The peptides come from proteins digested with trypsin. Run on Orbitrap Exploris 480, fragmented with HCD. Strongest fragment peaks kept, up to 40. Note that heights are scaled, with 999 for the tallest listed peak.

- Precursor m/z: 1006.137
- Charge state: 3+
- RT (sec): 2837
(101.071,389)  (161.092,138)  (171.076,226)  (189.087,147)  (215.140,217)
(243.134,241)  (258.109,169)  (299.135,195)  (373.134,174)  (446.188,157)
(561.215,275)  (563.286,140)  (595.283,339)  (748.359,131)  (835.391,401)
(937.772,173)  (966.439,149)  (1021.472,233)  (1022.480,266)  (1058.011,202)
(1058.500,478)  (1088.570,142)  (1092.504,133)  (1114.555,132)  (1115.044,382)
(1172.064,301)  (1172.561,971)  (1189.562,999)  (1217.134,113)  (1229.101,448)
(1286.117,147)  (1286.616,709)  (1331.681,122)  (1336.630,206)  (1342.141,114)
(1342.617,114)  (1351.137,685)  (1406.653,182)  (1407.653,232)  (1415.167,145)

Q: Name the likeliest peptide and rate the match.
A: STQEDIDLALDAAHEAFPAWSNASATER - confident, 99%

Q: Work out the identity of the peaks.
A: 101.071 immonium Q, 161.092 a2, 171.076 b2-H2O, 189.087 b2, 258.109 int(QE), 299.135 b3-H2O, 373.134 int(QED), 446.188 b4, 561.215 b5, 595.283 y11++, 748.359 y7, 835.391 y8, 1021.472 y9, 1022.480 y19++, 1092.504 y10, 1172.064 y22++, 1189.562 y11, 1286.117 y24++, 1336.630 y12, 1407.653 y13

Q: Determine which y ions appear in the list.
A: y7, y8, y9, y10, y11, y12, y13, y19, y22 and y24.

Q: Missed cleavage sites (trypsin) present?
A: No.